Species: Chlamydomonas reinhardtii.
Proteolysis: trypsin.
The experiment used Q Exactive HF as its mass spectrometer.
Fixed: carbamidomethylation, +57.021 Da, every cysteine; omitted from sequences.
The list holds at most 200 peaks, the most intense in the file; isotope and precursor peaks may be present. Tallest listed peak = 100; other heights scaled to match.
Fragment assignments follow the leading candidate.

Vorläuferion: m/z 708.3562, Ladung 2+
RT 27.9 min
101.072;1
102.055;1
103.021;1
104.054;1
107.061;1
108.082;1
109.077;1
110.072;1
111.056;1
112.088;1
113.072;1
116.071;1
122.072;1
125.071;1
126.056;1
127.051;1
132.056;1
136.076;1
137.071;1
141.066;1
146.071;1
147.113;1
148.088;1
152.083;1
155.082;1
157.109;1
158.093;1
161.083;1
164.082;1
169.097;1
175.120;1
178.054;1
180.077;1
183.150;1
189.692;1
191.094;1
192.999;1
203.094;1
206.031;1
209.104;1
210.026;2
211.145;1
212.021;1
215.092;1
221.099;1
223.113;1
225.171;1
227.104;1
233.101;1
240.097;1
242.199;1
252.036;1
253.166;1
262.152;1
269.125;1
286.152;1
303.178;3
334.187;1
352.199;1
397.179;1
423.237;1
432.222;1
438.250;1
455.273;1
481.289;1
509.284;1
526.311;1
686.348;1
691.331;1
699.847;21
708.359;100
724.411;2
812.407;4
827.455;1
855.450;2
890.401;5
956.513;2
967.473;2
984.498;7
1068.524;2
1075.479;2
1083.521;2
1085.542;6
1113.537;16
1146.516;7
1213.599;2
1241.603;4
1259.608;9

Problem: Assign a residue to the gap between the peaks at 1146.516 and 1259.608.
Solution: The gap comes to 113.092. The residue that fits is leucine or isoleucine (L/I), residue mass 113.084.

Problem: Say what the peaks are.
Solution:
708.359: precursor(2+)
699.847: precursor-NH3(2+)
1113.537: b10
1259.608: y11
984.498: b9
1146.516: y10
1085.542: a10
890.401: y7
1241.603: b11
303.178: y2
1213.599: a11
1075.479: y9
724.411: b7
855.450: b8
967.473: b9-NH3
432.222: y3
827.455: a8
175.120: y1
526.311: b5
286.152: y2-NH3
455.273: b4
509.284: b5-NH3
253.166: b2-NH3
157.109: y1-H2O
438.250: b4-NH3
158.093: y1-NH3
112.088: R-NH3 immonium
397.179: y6(2+)
102.055: E immonium
101.072: Q immonium
242.199: a2
169.097: internal-AP
104.054: M immonium

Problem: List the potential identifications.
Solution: {"RLANAPTMEEQR": "almost certain"}

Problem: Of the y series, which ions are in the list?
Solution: y1, y2, y3, y6, y7, y9, y10 and y11.

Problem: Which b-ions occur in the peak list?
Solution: b4, b5, b7, b8, b9, b10 and b11.

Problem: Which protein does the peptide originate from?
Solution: Betaine lipid synthase (BTA1, Q6DN05), residues 436 to 447.